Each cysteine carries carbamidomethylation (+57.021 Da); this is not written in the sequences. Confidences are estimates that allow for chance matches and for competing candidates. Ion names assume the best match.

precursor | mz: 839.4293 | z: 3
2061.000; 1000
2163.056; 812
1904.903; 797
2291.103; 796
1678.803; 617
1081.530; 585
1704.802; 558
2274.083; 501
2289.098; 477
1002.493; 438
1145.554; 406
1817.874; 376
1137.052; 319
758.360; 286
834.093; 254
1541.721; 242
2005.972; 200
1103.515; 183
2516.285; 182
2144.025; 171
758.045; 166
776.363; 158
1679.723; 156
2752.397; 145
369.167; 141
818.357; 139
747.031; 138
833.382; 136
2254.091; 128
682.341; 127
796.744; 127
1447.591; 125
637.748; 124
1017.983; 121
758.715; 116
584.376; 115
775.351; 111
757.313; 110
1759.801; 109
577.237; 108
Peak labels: 1541.721 (y13); 1704.802 (y14 +Y); 1817.874 (y15 +L); 1904.903 (y16 +S); 1002.493 (y17²⁺ +V); 2061.000 (y18 +G); 1081.530 (y19²⁺ +T); 1145.554 (y20²⁺ +Q); 2144.025 (y19-H2O); 1137.052 (y20-NH3²⁺); 2516.285 (precursor)
Top candidate: LLQTGVSLYNTSHGFHEEEVKK
Confidence: 90%
Modifications: none; Precursor mass error: -1.8 ppm; Bonds covered: 8 of 21; Source protein: Ethylmalonyl-CoA decarboxylase (Echdc1, Q9D9V3); Location: 39-60; Species: Mus musculus; Residues the ladder does not order: N10-K22

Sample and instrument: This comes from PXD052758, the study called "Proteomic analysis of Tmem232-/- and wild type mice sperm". The sample was taken from Mus musculus. Sample conditions: material: sperm from caudal epididymis; time: 8 weeks old; multiplexed genotypes: Tmem232 knockout and wild type. The digestion used trypsin. The mass spectrometer was timsTOF Pro. These are deconvoluted peaks, so an ion of higher charge, the precursor included, can appear at its 1+ m/z.